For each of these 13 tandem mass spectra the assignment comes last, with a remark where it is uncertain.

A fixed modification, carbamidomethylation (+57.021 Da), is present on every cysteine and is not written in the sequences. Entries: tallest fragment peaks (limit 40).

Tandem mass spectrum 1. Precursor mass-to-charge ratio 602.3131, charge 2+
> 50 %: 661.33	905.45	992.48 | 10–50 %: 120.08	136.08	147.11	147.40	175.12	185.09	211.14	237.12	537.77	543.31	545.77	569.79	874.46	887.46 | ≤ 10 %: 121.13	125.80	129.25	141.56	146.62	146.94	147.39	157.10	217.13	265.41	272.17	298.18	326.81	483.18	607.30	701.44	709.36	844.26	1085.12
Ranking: {"LPSPFPSNTSR picked at isotope +1": "70%"}
Fragment annotation: 120.08 -> immonium F, 157.10 -> int. PS-CO, 175.12 -> y1, 185.09 -> int. PS, 211.14 -> b2, 298.18 -> b3, 661.33 -> y6, 905.45 -> y8, 992.48 -> y9

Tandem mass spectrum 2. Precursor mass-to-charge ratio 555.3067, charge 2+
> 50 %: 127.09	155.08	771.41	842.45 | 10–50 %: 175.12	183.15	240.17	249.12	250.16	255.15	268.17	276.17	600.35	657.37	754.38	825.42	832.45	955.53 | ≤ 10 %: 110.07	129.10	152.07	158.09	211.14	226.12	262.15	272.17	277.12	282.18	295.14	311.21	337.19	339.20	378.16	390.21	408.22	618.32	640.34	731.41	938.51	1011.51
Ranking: {"GPIANGPLQSR": "99%"}
Calculated monoisotopic mass: 1108.5989 Da
Matched intensity: 81%
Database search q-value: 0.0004
Fragment annotation: 127.09 -> a2, 155.08 -> b2, 158.09 -> y1-NH3, 175.12 -> y1, 183.15 -> int. PI-CO, 211.14 -> int. PI, 240.17 -> a3, 250.16 -> b3-H2O, 262.15 -> y2, 268.17 -> b3, 282.18 -> int. PIA, 311.21 -> a4, 339.20 -> b4, 390.21 -> y3, 600.35 -> y5, 640.34 -> y6-NH3, 657.37 -> y6, 754.38 -> y7-NH3, 771.41 -> y7, 825.42 -> y8-NH3, 842.45 -> y8, 938.51 -> y9-NH3, 955.53 -> y9

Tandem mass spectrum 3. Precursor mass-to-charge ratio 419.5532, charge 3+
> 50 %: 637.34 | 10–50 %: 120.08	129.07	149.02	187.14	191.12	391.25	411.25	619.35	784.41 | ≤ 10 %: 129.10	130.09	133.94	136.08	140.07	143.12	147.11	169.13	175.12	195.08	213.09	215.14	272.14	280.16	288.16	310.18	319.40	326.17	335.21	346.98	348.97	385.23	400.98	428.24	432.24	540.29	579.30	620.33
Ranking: {"GAETLFPEHVR picked at isotope +1": "99%"}
Calculated monoisotopic mass: 1254.6357 Da
Matched intensity: 64%
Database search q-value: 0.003
Fragment annotation: 120.08 -> immonium F, 129.07 -> b2, 175.12 -> y1, 187.14 -> int. TL-CO, 215.14 -> int. TL, 411.25 -> y3, 540.29 -> y4, 637.34 -> y5, 784.41 -> y6

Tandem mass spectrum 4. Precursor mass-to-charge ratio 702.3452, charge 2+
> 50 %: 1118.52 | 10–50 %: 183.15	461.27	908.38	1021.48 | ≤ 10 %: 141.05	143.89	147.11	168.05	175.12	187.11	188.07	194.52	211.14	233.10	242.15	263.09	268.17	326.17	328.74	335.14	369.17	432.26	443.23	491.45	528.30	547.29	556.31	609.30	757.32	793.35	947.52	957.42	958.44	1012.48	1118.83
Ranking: {"VSVPIDMN[Deamidated]DREK": "95%"}
Calculated monoisotopic mass: 1402.6762 Da
Matched intensity: 70%
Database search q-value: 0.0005
Fragment annotation: 147.11 -> y1, 183.15 -> int. PI-CO, 187.11 -> b2, 211.14 -> int. PI, 268.17 -> b3-H2O, 326.17 -> int. PID, 432.26 -> y3, 547.29 -> y4, 609.30 -> y10++, 793.35 -> y6, 908.38 -> y7, 1021.48 -> y8, 1118.52 -> y9

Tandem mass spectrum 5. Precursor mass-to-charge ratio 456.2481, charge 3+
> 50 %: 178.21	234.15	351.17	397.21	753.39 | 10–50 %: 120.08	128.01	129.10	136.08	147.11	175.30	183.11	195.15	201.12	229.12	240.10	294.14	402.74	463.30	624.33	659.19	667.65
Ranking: {"EVASLIENLYSK picked at isotope +1": "99%"}
Calculated monoisotopic mass: 1364.7187 Da
Matched intensity: 51%
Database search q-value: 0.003
Fragment annotation: 129.10 -> y1-H2O, 136.08 -> immonium Y, 147.11 -> y1, 201.12 -> a2, 229.12 -> b2, 234.15 -> y2, 397.21 -> y3, 624.33 -> y5, 753.39 -> y6

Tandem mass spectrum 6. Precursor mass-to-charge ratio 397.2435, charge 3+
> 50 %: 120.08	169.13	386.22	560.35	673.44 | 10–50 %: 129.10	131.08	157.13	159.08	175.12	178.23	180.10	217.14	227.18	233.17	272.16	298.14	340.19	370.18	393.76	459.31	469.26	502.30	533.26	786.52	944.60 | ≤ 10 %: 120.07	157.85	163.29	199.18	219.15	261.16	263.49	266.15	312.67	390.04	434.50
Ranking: {"LMSAILTGVKR picked at isotope +1": "99%"}
Calculated monoisotopic mass: 1187.7060 Da
Matched intensity: 36%
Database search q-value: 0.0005
Fragment annotation: 175.12 -> y1, 217.14 -> a2, 272.16 -> y5-NH3++, 393.76 -> y7++, 459.31 -> y4, 560.35 -> y5, 673.44 -> y6, 786.52 -> y7, 944.60 -> y9

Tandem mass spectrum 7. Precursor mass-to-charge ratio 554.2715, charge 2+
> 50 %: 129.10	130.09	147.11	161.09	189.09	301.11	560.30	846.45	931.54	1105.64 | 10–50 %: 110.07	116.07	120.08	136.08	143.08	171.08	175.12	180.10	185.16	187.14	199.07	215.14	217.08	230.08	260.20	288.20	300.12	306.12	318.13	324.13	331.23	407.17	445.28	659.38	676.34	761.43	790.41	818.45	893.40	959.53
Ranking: {"TSEMVN[Deamidated]NAIK": "95%", "TSEMVNN[Deamidated]AIK": "5%"}
These differ only in where the modification sits.
Calculated monoisotopic mass: 1106.5278 Da
Matched intensity: 59%
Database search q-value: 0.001
Fragment annotation, assuming the first: 129.10 -> y1-H2O, 130.09 -> y1-NH3, 147.11 -> y1, 161.09 -> a2, 171.08 -> b2-H2O, 189.09 -> b2, 199.07 -> int. SE-H2O, 217.08 -> int. SE, 230.08 -> int. N[Deamidated]N, 260.20 -> y2, 300.12 -> b3-H2O, 301.11 -> int. N[Deamidated]NA, 318.13 -> b3, 331.23 -> y3, 445.28 -> y4, 560.30 -> y5, 659.38 -> y6, 790.41 -> y7

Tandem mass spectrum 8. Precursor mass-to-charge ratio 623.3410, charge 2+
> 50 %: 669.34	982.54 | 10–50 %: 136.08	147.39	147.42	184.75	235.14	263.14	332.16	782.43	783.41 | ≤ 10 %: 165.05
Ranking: {"VYSLLPSFYR picked at isotope +1": "80%"}
Fragment annotation: 136.08 -> immonium Y, 235.14 -> a2, 263.14 -> b2, 332.16 -> b3-H2O, 669.34 -> y5, 782.43 -> y6, 982.54 -> y8

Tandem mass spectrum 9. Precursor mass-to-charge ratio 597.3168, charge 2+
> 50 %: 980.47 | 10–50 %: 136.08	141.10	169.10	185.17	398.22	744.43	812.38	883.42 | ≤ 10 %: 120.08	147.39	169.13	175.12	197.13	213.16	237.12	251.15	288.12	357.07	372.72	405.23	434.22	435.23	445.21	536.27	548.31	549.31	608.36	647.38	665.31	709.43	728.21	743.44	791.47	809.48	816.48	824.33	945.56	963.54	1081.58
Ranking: {"VIPAFEMVMR picked at isotope +1": "99%"}
Calculated monoisotopic mass: 1191.6144 Da
Matched intensity: 69%
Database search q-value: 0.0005
Fragment annotation: 120.08 -> immonium F, 141.10 -> int. PA-CO, 169.10 -> int. PA, 175.12 -> y1, 185.17 -> a2, 213.16 -> b2, 405.23 -> y3, 445.21 -> int. PAFE, 536.27 -> y4, 665.31 -> y5, 812.38 -> y6, 883.42 -> y7, 980.47 -> y8

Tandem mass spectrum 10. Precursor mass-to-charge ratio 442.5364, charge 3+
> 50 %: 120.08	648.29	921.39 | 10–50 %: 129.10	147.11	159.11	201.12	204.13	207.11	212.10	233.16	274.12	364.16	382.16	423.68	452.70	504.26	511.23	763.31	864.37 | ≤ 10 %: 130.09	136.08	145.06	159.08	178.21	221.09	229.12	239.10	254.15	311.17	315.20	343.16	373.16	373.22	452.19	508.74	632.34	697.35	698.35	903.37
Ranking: {"GSFLGTN[Deamidated]HFCGK": "99%"}
Calculated monoisotopic mass: 1324.5870 Da
Matched intensity: 70%
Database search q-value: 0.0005
Fragment annotation: 120.08 -> immonium F, 129.10 -> y1-H2O, 130.09 -> y1-NH3, 145.06 -> b2, 147.11 -> y1, 159.08 -> int. GT, 204.13 -> y2, 274.12 -> b3-H2O, 364.16 -> y3, 382.16 -> y6++, 423.68 -> y7-H2O++, 452.19 -> y8-H2O++, 508.74 -> y9-H2O++, 511.23 -> y4, 648.29 -> y5, 763.31 -> y6, 864.37 -> y7, 903.37 -> y8-H2O, 921.39 -> y8

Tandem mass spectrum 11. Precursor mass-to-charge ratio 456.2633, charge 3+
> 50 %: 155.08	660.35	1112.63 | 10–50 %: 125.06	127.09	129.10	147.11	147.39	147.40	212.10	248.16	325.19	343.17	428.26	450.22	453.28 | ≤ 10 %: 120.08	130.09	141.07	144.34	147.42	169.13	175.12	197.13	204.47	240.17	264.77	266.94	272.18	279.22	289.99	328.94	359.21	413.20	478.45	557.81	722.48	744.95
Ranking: {"GPVPNLKPISDTK picked at isotope +1": "99%"}
Calculated monoisotopic mass: 1364.7664 Da
Matched intensity: 65%
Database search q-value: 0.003
Fragment annotation: 127.09 -> a2, 129.10 -> y1-H2O, 130.09 -> y1-NH3, 147.11 -> y1, 155.08 -> b2, 169.13 -> int. PV-CO, 197.13 -> int. PV, 212.10 -> int. PN, 248.16 -> y2, 325.19 -> int. PNL, 413.20 -> int. PISD, 450.22 -> y4, 453.28 -> int. PNLK, 660.35 -> y6, 1112.63 -> y10

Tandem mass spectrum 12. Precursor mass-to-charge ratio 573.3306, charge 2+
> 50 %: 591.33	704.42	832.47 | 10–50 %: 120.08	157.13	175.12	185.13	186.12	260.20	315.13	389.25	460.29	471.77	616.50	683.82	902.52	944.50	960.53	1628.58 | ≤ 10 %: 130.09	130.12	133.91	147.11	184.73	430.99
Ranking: {"ALQQLMATLR picked at isotope +1": "99%"}
Calculated monoisotopic mass: 1143.6434 Da
Matched intensity: 71%
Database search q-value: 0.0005
Fragment annotation: 157.13 -> a2, 175.12 -> y1, 185.13 -> b2, 389.25 -> y3, 460.29 -> y4, 471.77 -> y8-H2O++, 591.33 -> y5, 704.42 -> y6, 832.47 -> y7, 960.53 -> y8

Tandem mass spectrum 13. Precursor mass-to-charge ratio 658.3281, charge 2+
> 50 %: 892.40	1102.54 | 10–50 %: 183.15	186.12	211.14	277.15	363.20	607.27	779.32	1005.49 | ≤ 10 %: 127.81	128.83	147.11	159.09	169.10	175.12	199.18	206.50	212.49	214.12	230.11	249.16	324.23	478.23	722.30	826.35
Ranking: {"NVPLLGDEN[Deamidated]STR": "98%"}
Calculated monoisotopic mass: 1314.6416 Da
Matched intensity: 89%
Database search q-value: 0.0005
Fragment annotation: 175.12 -> y1, 183.15 -> int. PL-CO, 186.12 -> a2, 211.14 -> int. PL, 214.12 -> b2, 324.23 -> int. PLL, 363.20 -> y3, 478.23 -> y4, 607.27 -> y5, 722.30 -> y6, 779.32 -> y7, 892.40 -> y8, 1005.49 -> y9, 1102.54 -> y10

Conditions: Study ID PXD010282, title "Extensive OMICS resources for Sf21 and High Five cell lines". Species in the dataset: Spodoptera frugiperda and Trichoplusia ni. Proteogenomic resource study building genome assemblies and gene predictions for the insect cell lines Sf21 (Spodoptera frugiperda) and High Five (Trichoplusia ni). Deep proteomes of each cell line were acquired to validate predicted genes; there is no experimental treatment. Proteolysis: trypsin. The peak lists were processed by MaxQuant, which moves fragments of known charge to their 1+ m/z.